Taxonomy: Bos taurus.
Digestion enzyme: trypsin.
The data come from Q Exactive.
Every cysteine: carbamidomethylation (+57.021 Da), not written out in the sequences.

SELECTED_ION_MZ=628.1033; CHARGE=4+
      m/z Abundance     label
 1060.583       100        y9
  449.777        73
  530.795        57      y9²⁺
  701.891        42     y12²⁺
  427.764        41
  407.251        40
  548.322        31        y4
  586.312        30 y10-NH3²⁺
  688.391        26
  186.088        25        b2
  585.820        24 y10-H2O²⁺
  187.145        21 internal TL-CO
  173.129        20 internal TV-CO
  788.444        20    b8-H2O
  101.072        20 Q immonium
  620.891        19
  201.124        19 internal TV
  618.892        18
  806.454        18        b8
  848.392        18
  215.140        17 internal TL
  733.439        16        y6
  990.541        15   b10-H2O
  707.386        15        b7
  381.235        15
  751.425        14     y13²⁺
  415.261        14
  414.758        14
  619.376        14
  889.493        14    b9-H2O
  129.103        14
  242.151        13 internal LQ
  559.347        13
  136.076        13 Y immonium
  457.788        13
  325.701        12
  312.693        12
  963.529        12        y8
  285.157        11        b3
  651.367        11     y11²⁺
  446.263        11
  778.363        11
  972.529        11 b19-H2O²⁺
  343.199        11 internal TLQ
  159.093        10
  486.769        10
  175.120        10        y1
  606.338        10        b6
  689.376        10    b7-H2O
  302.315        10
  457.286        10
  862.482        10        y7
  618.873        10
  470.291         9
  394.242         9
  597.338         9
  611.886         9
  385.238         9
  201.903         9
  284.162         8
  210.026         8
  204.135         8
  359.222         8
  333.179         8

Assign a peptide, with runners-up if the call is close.
ANVIHATVTTVTLQPTEGKPLYR
Certainty: 99%

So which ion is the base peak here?
The annotation at m/z 1060.583 is y9, which stands for the last 9 residues (PTEGKPLYR), charge 1+.

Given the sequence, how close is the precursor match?
Calc. m/z 628.0998, error +5.6 ppm.

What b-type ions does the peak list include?
b2, b3, b6, b7 and b8.

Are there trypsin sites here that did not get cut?
No missed sites.